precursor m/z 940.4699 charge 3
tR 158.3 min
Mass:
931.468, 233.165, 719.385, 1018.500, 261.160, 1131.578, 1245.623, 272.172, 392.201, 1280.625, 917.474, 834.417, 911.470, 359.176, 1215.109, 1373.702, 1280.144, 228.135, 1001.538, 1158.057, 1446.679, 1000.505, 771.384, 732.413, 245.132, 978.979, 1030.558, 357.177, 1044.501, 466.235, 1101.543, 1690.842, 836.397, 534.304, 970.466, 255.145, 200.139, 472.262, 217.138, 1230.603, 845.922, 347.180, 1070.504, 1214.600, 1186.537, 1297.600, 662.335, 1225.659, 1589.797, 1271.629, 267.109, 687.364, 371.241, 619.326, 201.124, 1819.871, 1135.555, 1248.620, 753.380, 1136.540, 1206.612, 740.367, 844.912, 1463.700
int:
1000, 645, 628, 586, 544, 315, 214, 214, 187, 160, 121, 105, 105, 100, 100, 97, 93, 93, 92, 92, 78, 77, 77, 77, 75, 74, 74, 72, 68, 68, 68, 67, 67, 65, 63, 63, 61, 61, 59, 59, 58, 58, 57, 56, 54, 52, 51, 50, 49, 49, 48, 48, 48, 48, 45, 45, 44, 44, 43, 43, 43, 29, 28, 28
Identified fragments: y2 272.172 | y3 371.241 | y4 534.304 | y6 719.385 | y7 834.417 | y8 931.468 | y8++ 466.235 | y9 1018.500 | y10 1131.578 | y11 1245.623 | y12 1373.702 | y12++ 687.364 | y14 1589.797 | y15 1690.842 | y15++ 845.922 | y16 1819.871 | y17++ 978.979 | y18++ 1044.501 | y20++ 1158.057 | y21++ 1214.600 | b2 261.160 | b3 392.201 | b5 619.326 | b6 732.413 | b8 1000.505 | b10 1230.603 | b12 1446.679 | b14++ 844.912 | y2-NH3 255.145 | y17-NH3++ 970.466 | b14-NH3++ 836.397 | b19-H2O++ 1070.504 | a2 233.165 | int(LN-CO) 200.139 | int(LS) 201.124 | int(IM-CO) 217.138 | int(LN) 228.135 | int(IM) 245.132 | int(HE) 267.109 | int(MLN) 359.176 | int(IMLN) 472.262 | y21++ isotope 1215.109
Proposed peptide: FIMLNLMHETTDKNLSPDGQYVPR (prob. 0.99)
PTMs: none | Error: +3.4 ppm | Backbone bonds with an ion: 19 of 23 | Protein: Anterior gradient protein 3 (AGR3, Q8TD06) | Position in protein: 95-118 | Organism: Homo sapiens

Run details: Species: Homo sapiens. Sample details: material: colon mucosa biopsy (sigmoid); clinical group: healthy control; method: nanoLC C18, Q Exactive Plus, positive DDA, label-free. Protein digestion was performed with trypsin. Fragmentation = HCD.